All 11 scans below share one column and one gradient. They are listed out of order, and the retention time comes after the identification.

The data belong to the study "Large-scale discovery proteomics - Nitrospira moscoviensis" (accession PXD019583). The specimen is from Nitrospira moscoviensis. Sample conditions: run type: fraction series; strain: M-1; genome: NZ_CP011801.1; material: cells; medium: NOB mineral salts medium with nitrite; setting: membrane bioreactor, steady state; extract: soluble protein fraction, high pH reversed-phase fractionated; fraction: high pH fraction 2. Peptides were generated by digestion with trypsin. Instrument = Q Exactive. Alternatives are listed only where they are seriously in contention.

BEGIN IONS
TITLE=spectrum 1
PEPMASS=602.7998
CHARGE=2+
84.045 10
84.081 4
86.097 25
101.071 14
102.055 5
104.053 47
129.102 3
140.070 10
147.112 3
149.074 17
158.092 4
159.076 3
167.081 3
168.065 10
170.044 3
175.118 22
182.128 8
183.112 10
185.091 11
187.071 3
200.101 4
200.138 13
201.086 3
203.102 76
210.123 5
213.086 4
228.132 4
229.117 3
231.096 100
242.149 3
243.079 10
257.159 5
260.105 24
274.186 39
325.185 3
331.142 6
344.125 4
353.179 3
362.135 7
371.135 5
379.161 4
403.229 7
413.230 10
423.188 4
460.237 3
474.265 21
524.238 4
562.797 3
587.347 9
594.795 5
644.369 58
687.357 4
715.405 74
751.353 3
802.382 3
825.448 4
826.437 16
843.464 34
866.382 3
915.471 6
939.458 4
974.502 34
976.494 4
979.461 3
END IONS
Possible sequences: {"TEMQAGLAEVR": "99%"}
Labelled peaks: y1 (175.118); y2 (274.186); y3 (403.229); y4 (474.265); y5 (587.347); y6 (644.369); y7 (715.405); y8 (843.464); y9 (974.502); b2 (231.096); b3 (362.135); y1-NH3 (158.092); y2-NH3 (257.159); y8-H2O (825.448); y8-NH3 (826.437); y8-H2O++ (413.230); b2-H2O (213.086); b3-H2O (344.125); a2 (203.102); int QA (200.101); int AE (201.086); int EV (229.117); int AGL (242.149); int MQ (260.105); int MQA (331.142); imm(E-H2O) (84.045); imm(L/I) (86.097); imm(Q) (101.071); imm(E) (102.055); imm(M) (104.053)
Retention time: 38.6 min

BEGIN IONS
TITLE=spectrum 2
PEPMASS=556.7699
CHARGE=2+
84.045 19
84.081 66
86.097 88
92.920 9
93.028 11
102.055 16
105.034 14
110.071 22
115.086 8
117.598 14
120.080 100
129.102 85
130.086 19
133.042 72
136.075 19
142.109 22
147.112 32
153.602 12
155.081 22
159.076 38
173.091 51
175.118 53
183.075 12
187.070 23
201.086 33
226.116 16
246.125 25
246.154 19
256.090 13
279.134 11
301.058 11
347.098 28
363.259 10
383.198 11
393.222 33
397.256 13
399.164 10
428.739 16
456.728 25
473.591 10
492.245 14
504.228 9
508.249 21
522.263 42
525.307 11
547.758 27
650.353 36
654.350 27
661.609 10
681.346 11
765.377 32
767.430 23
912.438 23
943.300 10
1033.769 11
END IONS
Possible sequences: {"EAFDKEFAR": "99%"}
Labelled peaks: y1 (175.118); y2 (246.154); y3 (393.222); y4 (522.263); y5 (650.353); y6 (765.377); y6++ (383.198); y7 (912.438); y7++ (456.728); y8++ (492.245); b2 (201.086); b2-H2O (183.075); a1 (102.055); a2 (173.091); precursor-H2O++ (547.758); imm(E-H2O) (84.045); imm(K-NH3) (84.081); imm(F) (120.080)
Retention time: 31.0 min

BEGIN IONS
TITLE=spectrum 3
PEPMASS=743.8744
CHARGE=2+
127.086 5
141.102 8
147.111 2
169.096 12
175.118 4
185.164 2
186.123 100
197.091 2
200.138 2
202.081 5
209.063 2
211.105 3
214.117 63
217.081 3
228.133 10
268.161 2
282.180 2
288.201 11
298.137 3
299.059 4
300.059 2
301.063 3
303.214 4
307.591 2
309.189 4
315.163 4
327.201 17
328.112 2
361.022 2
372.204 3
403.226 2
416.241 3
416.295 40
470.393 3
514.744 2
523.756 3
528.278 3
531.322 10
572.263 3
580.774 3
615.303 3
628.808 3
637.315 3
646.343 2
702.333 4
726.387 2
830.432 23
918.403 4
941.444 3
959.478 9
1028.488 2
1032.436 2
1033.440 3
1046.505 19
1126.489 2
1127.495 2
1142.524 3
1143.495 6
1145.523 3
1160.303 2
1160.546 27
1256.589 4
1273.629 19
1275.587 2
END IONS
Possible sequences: {"NVLNSESPDDIRK": "99%"}
Labelled peaks: y1 (147.111); y2 (303.214); y3 (416.295); y4 (531.322); y5 (646.343); y6++ (372.204); y7 (830.432); y8 (959.478); y9 (1046.505); y9++ (523.756); y10 (1160.546); y10++ (580.774); y11 (1273.629); y11++ (637.315); b2 (214.117); b3 (327.201); b5 (528.278); y9-H2O (1028.488); y10-NH3++ (572.263); y11-NH3++ (628.808); b2-NH3 (197.091); b3-H2O (309.189); a2 (186.123); int LN-CO (200.138); int NS (202.081); int SE (217.081); int LN (228.133); int LNS (315.163); int PDD (328.112)
Retention time: 31.3 min

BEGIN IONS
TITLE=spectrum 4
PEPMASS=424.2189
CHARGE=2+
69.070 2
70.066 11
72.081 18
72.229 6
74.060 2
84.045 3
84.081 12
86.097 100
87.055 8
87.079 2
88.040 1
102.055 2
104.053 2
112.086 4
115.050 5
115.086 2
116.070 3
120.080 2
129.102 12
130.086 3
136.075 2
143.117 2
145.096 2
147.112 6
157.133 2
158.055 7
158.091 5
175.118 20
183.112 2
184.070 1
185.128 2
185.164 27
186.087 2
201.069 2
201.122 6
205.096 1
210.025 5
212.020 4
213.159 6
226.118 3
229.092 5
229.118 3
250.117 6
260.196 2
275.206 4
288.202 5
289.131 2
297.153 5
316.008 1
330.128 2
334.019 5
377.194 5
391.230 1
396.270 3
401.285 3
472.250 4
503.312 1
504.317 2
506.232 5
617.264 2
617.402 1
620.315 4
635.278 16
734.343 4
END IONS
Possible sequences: {"IVEEAMR": "98%"}
Labelled peaks: y1 (175.118); y3 (377.194); y4 (506.232); y5 (635.278); y6 (734.343); b2 (213.159); y1-NH3 (158.091); y2-NH3 (289.131); y5-H2O (617.264); a2 (185.164); int VE-CO (201.122); int VE (229.118); int EEA (330.128); imm(V) (72.081); imm(E-H2O) (84.045); imm(L/I) (86.097); imm(E) (102.055); imm(M) (104.053); imm(R-NH3) (112.086)
Retention time: 18.3 min

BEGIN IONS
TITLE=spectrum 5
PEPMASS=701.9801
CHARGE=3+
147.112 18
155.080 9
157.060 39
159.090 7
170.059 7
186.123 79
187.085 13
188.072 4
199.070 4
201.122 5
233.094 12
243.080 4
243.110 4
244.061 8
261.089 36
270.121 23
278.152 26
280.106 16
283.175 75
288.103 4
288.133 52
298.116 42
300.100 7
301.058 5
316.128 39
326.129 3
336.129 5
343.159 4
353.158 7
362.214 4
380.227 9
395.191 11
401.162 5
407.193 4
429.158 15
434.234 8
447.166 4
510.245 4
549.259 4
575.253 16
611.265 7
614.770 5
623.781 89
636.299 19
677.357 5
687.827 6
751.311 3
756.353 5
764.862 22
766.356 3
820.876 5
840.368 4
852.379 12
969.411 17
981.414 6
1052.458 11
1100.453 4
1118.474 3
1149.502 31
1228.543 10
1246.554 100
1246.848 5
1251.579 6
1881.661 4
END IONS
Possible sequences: {"EWMEPGKPPAESEGTAEMK": "99%"}
Labelled peaks: y1 (147.112); y2 (278.152); y3 (407.193); y6 (636.299); y8 (852.379); y9 (981.414); y10 (1052.458); y11 (1149.502); y11++ (575.253); y12 (1246.554); y12++ (623.781); y13++ (687.827); y15++ (764.862); b2 (316.128); b3 (447.166); y12-H2O (1228.543); y12-H2O++ (614.770); y15-NH3++ (756.353); y16-NH3++ (820.876); b2-H2O (298.116); b3-H2O (429.158); b7-H2O (840.368); a2 (288.133); int PG (155.080); int GK (186.123); int ME-CO (233.094); int ME-H2O (243.080); int ME (261.089); int PGK (283.175); int PGKP (380.227); int PPAE (395.191); int PPAESE (611.265); imm(W) (159.090)
Retention time: 47.2 min

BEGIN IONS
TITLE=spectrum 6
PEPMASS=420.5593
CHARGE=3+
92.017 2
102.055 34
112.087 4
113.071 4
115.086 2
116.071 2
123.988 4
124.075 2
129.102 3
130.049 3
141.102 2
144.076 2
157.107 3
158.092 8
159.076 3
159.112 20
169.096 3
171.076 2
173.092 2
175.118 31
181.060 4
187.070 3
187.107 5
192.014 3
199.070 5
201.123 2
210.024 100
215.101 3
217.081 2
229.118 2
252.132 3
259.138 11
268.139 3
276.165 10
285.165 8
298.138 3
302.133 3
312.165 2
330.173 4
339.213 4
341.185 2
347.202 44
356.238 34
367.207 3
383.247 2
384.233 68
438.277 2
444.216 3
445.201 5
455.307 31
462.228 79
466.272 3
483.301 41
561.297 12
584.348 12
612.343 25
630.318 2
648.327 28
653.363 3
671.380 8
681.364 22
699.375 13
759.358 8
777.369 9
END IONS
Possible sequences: {"RAGVVESVDATR": "99%"}
Labelled peaks: y1 (175.118); y2 (276.165); y3 (347.202); y4 (462.228); y5 (561.297); y6 (648.327); y7 (777.369); b3 (285.165); b4 (384.233); b5 (483.301); b6 (612.343); b7 (699.375); y1-H2O (157.107); y1-NH3 (158.092); y2-NH3 (259.138); y3-NH3 (330.173); y4-H2O (444.216); y4-NH3 (445.201); y6-H2O (630.318); y7-H2O (759.358); b3-NH3 (268.139); b4-NH3 (367.207); b5-NH3 (466.272); b7-H2O (681.364); b7-H2O++ (341.185); a4 (356.238); a5 (455.307); a6 (584.348); a7 (671.380); int DA-CO (159.076); int SV-CO (159.112); int SV-H2O (169.096); int AT (173.092); int DA (187.070); int SV (187.107); int ES-H2O (199.070); int VE-CO (201.123); int VD (215.101); int ES (217.081); int VE (229.118); int SVD (302.133); imm(E) (102.055); imm(R-NH3) (112.087)
Retention time: 19.9 min

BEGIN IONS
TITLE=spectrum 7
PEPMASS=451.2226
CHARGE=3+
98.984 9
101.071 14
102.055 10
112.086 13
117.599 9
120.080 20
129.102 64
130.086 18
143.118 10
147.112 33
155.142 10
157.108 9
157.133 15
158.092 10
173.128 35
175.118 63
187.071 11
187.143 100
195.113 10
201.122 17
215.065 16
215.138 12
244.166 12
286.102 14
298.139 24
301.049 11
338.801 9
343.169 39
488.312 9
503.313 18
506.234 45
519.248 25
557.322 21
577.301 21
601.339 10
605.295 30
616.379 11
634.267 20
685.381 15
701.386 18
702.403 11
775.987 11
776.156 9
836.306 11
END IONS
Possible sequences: {"RADYVLDGTADR": "99%"}
Labelled peaks: y1 (175.118); y5 (519.248); y6 (634.267); b3 (343.169); b4 (506.234); b5 (605.295); y1-H2O (157.108); y1-NH3 (158.092); a5 (577.301); imm(R-NH3) (112.086)
Retention time: 29.2 min

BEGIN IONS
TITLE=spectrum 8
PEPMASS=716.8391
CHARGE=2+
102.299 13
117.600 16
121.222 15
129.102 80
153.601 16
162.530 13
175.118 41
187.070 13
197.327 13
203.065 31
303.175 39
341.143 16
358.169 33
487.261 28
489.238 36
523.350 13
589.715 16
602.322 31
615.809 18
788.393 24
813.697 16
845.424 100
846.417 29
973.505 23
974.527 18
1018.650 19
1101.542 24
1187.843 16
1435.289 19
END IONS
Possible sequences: {"SDEGAKGWIGEQR": "99%"}
Labelled peaks: y1 (175.118); y2 (303.175); y4 (489.238); y5 (602.322); y6 (788.393); y7 (845.424); y8 (973.505); y8++ (487.261); y11++ (615.809); b2 (203.065); int EG (187.070)
Retention time: 28.9 min

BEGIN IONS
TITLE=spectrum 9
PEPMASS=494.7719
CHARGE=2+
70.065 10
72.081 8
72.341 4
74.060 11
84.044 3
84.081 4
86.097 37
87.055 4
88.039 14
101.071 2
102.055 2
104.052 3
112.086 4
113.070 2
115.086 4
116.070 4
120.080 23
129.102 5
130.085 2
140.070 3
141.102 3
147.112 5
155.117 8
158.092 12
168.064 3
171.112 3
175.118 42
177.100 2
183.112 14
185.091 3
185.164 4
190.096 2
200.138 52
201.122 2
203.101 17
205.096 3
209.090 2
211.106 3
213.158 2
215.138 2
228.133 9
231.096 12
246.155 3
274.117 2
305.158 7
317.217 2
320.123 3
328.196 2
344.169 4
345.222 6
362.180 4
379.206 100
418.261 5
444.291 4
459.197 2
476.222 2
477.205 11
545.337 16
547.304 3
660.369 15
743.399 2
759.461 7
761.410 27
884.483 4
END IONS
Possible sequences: {"NLTDTVVAR": "99%"}
Labelled peaks: y1 (175.118); y2 (246.155); y3 (345.222); y4 (444.291); y5 (545.337); y6 (660.369); y7 (761.410); b2 (228.133); y1-NH3 (158.092); y3-NH3 (328.196); b2-NH3 (211.106); a1 (87.055); a2 (200.138); int VA (171.112); int TV-H2O (183.112); int TV (201.122); int LT (215.138); imm(V) (72.081); imm(T) (74.060); imm(L/I) (86.097); imm(D) (88.039); imm(R-NH3) (112.086)
Further peaks fit a co-eluting peptide: TEVLETGIK, 2+, precursor 495.28. Ions: y1 (147.112); b2 (231.096); y3 (317.217); y4 (418.261); y5 (547.304); y7 (759.461)
Retention time: 31.5 min

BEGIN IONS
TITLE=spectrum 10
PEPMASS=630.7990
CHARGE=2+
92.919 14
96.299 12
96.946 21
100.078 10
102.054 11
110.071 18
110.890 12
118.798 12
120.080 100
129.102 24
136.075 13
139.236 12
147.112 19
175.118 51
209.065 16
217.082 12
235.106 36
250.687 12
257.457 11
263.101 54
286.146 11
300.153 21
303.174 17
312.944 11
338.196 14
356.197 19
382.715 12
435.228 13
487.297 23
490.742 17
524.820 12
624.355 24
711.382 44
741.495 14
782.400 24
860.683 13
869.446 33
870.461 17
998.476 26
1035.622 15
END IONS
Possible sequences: {"FDESASHALQR": "99%"}
Labelled peaks: y1 (175.118); y2 (303.174); y4 (487.297); y5 (624.355); y6 (711.382); y6++ (356.197); y8 (869.446); y8++ (435.228); b2 (263.101); y2-NH3 (286.146); y7-H2O++ (382.715); y9-H2O++ (490.742); a2 (235.106); int ES (217.082); imm(E) (102.054); imm(H) (110.071); imm(F) (120.080)
Retention time: 26.5 min

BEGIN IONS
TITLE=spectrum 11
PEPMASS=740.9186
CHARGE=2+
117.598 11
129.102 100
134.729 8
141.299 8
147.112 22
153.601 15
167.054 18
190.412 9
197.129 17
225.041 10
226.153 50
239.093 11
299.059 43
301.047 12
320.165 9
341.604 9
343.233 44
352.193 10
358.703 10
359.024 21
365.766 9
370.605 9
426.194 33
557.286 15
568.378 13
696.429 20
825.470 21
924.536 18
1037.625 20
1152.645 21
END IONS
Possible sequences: {"EAKDLVEGAPKPVK": "99%"}
Labelled peaks: y1 (147.112); y3 (343.233); y5 (568.378); y7 (696.429); y8 (825.470); y9 (924.536); y10 (1037.625); y11 (1152.645); b5 (557.286); y1-H2O (129.102); b4-H2O (426.194)
Retention time: 24.8 min